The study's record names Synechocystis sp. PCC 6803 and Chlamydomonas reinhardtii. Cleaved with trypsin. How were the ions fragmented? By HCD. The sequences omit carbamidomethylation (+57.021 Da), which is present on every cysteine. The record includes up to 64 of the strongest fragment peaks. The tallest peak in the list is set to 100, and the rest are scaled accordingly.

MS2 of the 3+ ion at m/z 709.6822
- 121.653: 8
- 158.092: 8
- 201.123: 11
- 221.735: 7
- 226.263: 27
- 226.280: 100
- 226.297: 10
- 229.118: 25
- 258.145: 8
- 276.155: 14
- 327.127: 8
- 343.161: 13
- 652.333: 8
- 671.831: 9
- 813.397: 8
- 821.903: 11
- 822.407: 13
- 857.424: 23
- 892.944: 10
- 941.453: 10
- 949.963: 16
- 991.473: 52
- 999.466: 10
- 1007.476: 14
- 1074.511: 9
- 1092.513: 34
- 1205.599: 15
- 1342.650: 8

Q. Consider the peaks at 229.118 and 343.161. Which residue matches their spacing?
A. The gap amounts to 114.043; the matching residue is asparagine (N) at residue mass 114.043.

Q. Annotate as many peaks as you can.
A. 991.473 (y9), 1092.513 (y10), 229.118 (b2), 857.424 (y17++), 949.963 (y19++), 1205.599 (y11), 276.155 (y2), 1007.476 (y20++), 343.161 (b3), 822.407 (y16++ isotope), 201.123 (a2), 821.903 (y16++), 892.944 (y18++), 941.453 (y19-NH3++), 1074.511 (y10-H2O), 671.831 (y12++), 1342.650 (y12), 813.397 (y16-NH3++), 258.145 (y2-H2O)

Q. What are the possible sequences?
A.
- LDNAAGSGVHLTPGGLEFDEK, 99%

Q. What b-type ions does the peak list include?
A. b2 and b3.

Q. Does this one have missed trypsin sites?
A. Missed cleavages: none.